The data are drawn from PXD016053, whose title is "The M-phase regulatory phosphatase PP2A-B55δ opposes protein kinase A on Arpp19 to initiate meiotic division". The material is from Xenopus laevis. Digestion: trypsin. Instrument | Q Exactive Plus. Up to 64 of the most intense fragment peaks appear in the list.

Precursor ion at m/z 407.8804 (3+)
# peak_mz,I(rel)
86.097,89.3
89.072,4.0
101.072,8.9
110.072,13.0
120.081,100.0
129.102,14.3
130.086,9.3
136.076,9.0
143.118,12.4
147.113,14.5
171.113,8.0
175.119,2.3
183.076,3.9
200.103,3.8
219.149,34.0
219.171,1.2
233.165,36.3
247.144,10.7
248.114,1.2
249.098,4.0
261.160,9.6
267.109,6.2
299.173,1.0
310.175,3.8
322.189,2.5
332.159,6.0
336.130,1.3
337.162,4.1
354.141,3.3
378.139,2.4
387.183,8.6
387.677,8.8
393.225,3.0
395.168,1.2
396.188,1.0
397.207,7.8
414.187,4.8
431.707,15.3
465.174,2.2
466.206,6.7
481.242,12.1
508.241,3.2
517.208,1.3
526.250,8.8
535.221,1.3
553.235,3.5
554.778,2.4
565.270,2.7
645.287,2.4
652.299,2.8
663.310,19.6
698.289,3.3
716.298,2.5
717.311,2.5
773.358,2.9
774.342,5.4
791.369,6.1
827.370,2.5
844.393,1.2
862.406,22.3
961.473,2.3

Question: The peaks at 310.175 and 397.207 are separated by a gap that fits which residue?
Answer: Here the gap is 87.032, a match for serine (S) with its residue mass of 87.032.

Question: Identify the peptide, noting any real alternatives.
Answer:
1. LFVAQHESYK	near certain, 99%

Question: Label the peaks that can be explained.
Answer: y1 147.113, y2 310.175, y3 397.207, y4 526.250, y5 663.310, y5(2+) 332.159, y6 791.369, y6(2+) 396.188, y7 862.406, y7(2+) 431.707, y8 961.473, y8(2+) 481.242, y9(2+) 554.778, b2 261.160, y1-18 129.102, y1-17 130.086, y4-18 508.241, y6-18 773.358, y6-17 774.342, y6-18(2+) 387.183, y6-17(2+) 387.677, y7-18 844.393, a2 233.165, internal-VA-28 143.118, internal-VA 171.113, internal-AQ 200.103, internal-FV-28 219.149, internal-FV 247.144, internal-HE-18 249.098, internal-HE 267.109, internal-VAQ 299.173, internal-HES-18 336.130, internal-AQH 337.162, internal-HES 354.141, internal-QHE 395.168, internal-AQHE 466.206, internal-HESY 517.208, imm L/I 86.097, imm Q 101.072, imm H 110.072, imm F 120.081, imm Y 136.076

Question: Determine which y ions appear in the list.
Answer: y1, y2, y3, y4, y5, y6, y7, y8 and y9.

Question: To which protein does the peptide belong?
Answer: Electron transfer flavoprotein subunit alpha (etfa.S, Q4QR22), residues 76 to 85.